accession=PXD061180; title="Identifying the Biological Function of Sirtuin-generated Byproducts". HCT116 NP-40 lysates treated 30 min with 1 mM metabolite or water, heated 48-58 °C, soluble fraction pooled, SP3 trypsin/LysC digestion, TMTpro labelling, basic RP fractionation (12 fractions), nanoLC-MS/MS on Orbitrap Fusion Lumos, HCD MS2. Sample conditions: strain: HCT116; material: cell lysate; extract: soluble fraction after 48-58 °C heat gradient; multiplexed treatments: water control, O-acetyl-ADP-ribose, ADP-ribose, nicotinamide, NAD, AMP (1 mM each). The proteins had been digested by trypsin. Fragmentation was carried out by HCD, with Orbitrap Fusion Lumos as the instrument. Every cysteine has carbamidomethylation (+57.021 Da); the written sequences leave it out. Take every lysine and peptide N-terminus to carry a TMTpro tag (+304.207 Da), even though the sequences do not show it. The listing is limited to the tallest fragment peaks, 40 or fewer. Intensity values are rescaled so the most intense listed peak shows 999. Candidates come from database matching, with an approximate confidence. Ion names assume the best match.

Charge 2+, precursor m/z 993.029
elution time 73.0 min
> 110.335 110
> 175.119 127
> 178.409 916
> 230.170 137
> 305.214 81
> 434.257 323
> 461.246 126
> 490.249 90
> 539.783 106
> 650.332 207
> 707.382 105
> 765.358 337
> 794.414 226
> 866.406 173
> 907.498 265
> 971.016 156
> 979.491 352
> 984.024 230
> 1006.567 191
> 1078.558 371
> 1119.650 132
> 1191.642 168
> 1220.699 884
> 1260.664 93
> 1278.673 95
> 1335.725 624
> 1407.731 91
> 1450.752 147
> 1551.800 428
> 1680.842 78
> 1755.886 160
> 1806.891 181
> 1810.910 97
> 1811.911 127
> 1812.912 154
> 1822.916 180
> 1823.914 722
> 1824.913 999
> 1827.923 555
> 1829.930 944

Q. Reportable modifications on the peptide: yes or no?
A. No modifications to list.

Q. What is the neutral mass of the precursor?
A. 1984.043 Da, found by subtracting 1.00728 from the m/z and multiplying the difference by 2.

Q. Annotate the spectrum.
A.
175.12 → y1
461.25 → y4
707.38 → y6
794.41 → y7
907.50 → y8
1006.57 → y9
1119.65 → y10
1220.70 → y11
1335.73 → y12
1450.75 → y13
1551.80 → y14
434.26 → b1
650.33 → b3
765.36 → b4
866.41 → b5
979.49 → b6
1078.56 → b7
1191.64 → b8
1278.67 → b9
1260.66 → b9-H2O
1407.73 → b10-H2O
984.02 → precursor-H2O^2+
305.21 → tag ion

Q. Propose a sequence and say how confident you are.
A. ETDDTLVLSFVGQTR
Confidence in the match: 0.99

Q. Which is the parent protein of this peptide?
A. DNA damage-binding protein 1 (DDB1, Q16531), residues 420 to 434.

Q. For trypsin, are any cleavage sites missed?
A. No, none.

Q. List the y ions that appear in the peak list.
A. y1, y4, y6, y7, y8, y9, y10, y11, y12, y13 and y14.

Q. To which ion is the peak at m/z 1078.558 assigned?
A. mz=1078.558; ion=b7; description=the first 7 residues (ETDDTLV), charge 1+